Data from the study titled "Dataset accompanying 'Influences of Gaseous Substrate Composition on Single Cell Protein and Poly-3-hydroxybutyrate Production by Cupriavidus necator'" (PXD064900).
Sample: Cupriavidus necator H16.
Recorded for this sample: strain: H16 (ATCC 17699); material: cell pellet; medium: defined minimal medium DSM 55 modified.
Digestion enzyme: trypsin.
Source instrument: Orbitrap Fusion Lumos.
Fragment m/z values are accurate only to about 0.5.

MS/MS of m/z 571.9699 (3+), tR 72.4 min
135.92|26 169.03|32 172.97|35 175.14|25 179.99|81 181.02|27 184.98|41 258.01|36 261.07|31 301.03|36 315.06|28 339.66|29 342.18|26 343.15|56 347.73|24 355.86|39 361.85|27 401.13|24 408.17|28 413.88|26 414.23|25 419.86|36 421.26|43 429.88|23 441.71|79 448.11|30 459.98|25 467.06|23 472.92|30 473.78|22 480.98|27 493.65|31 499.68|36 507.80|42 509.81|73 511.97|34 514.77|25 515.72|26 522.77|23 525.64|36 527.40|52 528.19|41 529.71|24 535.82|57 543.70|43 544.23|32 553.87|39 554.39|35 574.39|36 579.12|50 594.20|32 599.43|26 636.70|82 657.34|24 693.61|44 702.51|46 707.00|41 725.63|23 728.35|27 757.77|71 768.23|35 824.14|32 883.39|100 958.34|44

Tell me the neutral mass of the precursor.
Using (m/z − 1.00728) × 3, the mass is 1712.888 Da.

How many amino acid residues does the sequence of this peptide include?
The peptide is 17 residues long.

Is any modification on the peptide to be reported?
Yes, the peptide is modified: oxidation on M10.

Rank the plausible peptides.
#1 AEGAIDAGNM[+15.9949]LKPALAR | 99%

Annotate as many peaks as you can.
a2 172.97, y1 175.14, b3 258.01, y3-NH3 342.18, b8²⁺ 343.15, a5 414.23, y9²⁺ 515.72, y5 527.40, y10²⁺ 543.70, b12²⁺ 594.20, y12²⁺ 636.70, y13²⁺ 693.61, y15²⁺ 757.77

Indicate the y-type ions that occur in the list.
y1, y5, y9, y10, y12, y13 and y15.